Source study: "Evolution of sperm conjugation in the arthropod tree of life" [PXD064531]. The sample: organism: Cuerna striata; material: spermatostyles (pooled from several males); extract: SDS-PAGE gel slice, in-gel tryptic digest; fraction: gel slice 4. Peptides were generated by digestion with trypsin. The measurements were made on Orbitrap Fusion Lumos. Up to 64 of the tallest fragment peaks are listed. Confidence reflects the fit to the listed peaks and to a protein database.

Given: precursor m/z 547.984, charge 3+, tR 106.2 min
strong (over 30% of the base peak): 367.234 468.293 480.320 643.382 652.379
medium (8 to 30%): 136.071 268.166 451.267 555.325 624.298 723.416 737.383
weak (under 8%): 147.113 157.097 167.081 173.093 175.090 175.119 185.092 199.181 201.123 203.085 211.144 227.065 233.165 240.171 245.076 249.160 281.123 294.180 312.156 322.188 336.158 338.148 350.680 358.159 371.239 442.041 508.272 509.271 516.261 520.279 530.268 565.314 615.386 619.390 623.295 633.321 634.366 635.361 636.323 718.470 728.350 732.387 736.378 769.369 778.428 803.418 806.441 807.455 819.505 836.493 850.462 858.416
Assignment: [Carbamidomethyl]-PLVLYYLAPSPPVR
Confidence: 0.75
Next best: none found
Interpreted peaks:
- 157.10: int PS-CO
- 167.08: int PS-H2O
- 175.12: y1
- 185.09: int PS
- 240.17: a2
- 268.17: b2
- 294.18: int PPV
- 367.23: b3
- 371.24: y3
- 451.27: y4-NH3
- 468.29: y4
- 480.32: b4
- 555.33: y5
- 615.39: a5
- 634.37: y6-H2O
- 643.38: b5
- 652.38: y6
- 723.42: y7
- 806.44: b6
- 836.49: y8